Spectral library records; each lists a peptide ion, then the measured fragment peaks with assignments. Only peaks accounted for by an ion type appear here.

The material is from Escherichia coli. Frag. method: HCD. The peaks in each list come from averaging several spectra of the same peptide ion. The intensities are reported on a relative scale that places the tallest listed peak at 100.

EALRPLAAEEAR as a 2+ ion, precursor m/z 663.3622
-----
102.06	10 "a1+"
112.09	8 "immonium R-NH3"
157.11	4 "y1-H2O+"
158.09	17 "y1-NH3+"
173.09	6 "a2+"
175.12	60 "y1+"
183.08	2 "b2-H2O+"
201.09	15 "b2+"
229.13	9 "y2-NH3+"
246.16	100 "y2+"
296.16	2 "b3-H2O+"
314.17	3 "b3+"
375.20	16 "y3+"
428.73	2 "y8++"
470.27	24 "b4+"
498.27	2 "y9-NH3++"
575.28	4 "y5+"
598.84	9 "y11++"
646.32	5 "y6+"
654.36	15 "precursor-H2O++"
751.44	2 "b7+"
822.48	5 "b8+"
856.45	55 "y8+"
995.53	4 "y9-NH3+"
1052.57	9 "a10+"
1080.57	37 "b10+"
1123.61	2 "a11+"
1151.60	7 "b11+"
-----
Confidence: 0.99

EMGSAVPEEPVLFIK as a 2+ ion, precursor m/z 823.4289
-----
117.07	5 "internal GS-CO"
120.08	6 "immonium F"
129.10	3 "y1-H2O+"
130.09	2 "y1-NH3+"
131.08	2 "internal SA-CO"
143.12	3 "internal AV-CO"
145.06	3 "internal GS"
147.11	6 "y1+"
159.08	4 "internal SA"
171.11	3 "internal AV"
198.09	12 "internal GSA-H2O"
216.10	6 "internal GSA"
233.10	13 "a2+"
243.08	14 "b2-H2O+"
258.09	3 "internal MGS-H2O"
260.20	4 "y2+"
261.09	6 "b2+"
276.10	3 "internal MGS"
300.10	6 "b3-H2O+"
310.21	6 "internal PVL"
315.17	5 "internal GSAV"
318.11	4 "b3+"
347.14	5 "internal MGSA"
387.13	14 "b4-H2O+"
405.14	2 "b4+"
407.26	7 "y3+"
448.19	4 "a5+"
453.20	3 "internal PEEP"
457.28	10 "internal PVLF"
458.17	22 "b5-H2O+"
476.18	14 "b5+"
520.35	10 "y4+"
536.31	3 "y9++"
547.25	6 "a6+"
557.24	6 "b6-H2O+"
570.36	6 "internal PVLFI"
575.25	5 "b6+"
665.35	14 "internal PEEPVL"
716.47	21 "y6+"
845.51	6 "y7+"
974.56	3 "y8+"
1071.61	100 "y9+"
1170.68	10 "y10+"
1241.71	4 "y11+"
1385.77	3 "y13+"
-----
Confidence: 0.99